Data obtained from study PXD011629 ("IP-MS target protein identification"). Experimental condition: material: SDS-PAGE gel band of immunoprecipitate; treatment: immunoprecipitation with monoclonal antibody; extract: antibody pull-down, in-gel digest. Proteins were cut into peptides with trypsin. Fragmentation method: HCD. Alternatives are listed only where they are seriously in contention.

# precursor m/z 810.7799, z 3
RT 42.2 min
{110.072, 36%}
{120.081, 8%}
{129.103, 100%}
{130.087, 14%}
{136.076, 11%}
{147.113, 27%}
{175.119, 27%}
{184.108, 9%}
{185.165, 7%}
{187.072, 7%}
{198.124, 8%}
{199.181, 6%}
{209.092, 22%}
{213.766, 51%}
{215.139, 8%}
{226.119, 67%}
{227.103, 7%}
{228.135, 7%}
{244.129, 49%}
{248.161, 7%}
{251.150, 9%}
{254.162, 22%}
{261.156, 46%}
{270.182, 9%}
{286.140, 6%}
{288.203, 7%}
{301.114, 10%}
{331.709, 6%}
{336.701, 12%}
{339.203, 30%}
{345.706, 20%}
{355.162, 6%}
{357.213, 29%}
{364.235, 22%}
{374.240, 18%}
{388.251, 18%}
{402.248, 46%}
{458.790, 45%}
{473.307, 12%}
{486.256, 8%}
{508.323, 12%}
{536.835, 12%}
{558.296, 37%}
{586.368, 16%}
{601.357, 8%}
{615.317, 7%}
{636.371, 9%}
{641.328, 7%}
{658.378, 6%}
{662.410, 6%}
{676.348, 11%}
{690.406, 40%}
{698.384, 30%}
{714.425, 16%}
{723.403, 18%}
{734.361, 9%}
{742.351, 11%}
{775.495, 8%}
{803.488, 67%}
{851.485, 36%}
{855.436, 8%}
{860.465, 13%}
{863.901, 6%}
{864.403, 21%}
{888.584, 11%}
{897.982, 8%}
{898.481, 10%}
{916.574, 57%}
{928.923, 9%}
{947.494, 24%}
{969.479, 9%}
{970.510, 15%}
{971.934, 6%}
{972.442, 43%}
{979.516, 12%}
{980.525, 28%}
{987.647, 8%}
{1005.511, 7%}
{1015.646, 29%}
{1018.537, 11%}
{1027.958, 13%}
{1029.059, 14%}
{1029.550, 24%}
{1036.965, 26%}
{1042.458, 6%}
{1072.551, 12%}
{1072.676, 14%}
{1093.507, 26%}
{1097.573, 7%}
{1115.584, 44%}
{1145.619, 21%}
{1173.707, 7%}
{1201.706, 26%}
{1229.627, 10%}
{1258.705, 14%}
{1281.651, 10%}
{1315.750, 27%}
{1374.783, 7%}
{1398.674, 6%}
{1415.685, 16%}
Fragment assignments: [(147.113, "y1"), (261.156, "y2"), (374.240, "y3"), (473.307, "y4"), (636.371, "y5"), (723.403, "y6"), (860.465, "y7"), (947.494, "y8"), (1018.537, "y9"), (1115.584, "y10"), (558.296, "y10++"), (1229.627, "y11"), (615.317, "y11++"), (1415.685, "y13"), (254.162, "b2"), (690.406, "b6"), (345.706, "b6++"), (803.488, "b7"), (402.248, "b7++"), (916.574, "b8"), (458.790, "b8++"), (1015.646, "b9"), (508.323, "b9++"), (536.835, "b10++"), (1201.706, "b11"), (601.357, "b11++"), (1315.750, "b12"), (658.378, "b12++"), (897.982, "b17++"), (979.516, "b18++"), (1029.059, "b19++"), (129.103, "y1-H2O"), (130.087, "y1-NH3"), (244.129, "y2-NH3"), (357.213, "y3-NH3"), (1097.573, "y10-H2O"), (1398.674, "y13-NH3"), (336.701, "b6-H2O++"), (698.384, "b13-NH3++"), (970.510, "b18-H2O++"), (662.410, "a6"), (775.495, "a7"), (888.584, "a8"), (987.647, "a9"), (1173.707, "a11"), (187.072, "internal-GE"), (228.135, "internal-LN"), (251.150, "internal-HL"), (270.182, "internal-LVG"), (286.140, "internal-VGE"), (301.114, "internal-GEN"), (110.072, "immonium H"), (136.076, "immonium Y"), (898.481, "b17++ iso1")]
Candidate: RPHLSVILVGENPASHSYVLNK, confident, 99%
Modified residues: none | Chemical formula: C109H176N32O31 | Share of listed intensity explained: 61% | Protein match: Bifunctional methylenetetrahydrofolate dehydrogenase/cyclohydrolase, mitochondrial (MTHFD2, P13995) | Location: 67-88 | Measured neutral mass: 2429.318 Da